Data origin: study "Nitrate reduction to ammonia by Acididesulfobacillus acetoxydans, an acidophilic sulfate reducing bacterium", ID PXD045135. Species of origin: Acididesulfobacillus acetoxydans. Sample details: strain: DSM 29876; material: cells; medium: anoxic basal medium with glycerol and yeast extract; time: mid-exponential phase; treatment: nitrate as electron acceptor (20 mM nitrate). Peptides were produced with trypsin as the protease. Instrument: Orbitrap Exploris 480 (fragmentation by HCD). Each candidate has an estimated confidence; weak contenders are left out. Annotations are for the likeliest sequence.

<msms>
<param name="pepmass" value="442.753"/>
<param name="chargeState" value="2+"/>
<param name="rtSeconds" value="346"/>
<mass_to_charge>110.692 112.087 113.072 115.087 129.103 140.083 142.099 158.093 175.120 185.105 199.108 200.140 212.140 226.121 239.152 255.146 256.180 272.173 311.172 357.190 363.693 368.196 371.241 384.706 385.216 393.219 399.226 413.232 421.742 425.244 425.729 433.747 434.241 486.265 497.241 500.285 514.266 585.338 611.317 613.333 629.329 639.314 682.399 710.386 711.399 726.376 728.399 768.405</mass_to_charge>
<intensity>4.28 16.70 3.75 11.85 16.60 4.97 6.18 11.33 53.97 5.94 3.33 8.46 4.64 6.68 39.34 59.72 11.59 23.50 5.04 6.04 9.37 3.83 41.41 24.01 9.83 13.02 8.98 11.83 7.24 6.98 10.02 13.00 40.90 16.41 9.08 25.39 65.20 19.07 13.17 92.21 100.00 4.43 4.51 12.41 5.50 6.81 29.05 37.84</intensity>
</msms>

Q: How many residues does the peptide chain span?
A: The peptide has 7 residues.

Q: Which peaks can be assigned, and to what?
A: 175.12 y1 +R, 272.17 y2 +P, 371.24 y3 +V, 500.29 y4 +E, 629.33 y5 +E, 393.22 y6 2+ +R, 256.18 b2 +VR, 514.27 b4 +EE, 613.33 b5 +V, 710.39 b6 +P, 158.09 y1-NH3, 255.15 y2-NH3, 611.32 y5-H2O, 768.41 y6-NH3, 384.71 y6-NH3 2+, 239.15 b2-NH3, 368.20 b3-NH3, 497.24 b4-NH3, 585.34 a5, 433.75 prec-H2O 2+, 434.24 prec-NH3 2+, 112.09 immonium R-NH3

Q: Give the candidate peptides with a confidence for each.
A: VREEVPR [99%]

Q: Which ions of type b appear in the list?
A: b2, b4, b5 and b6.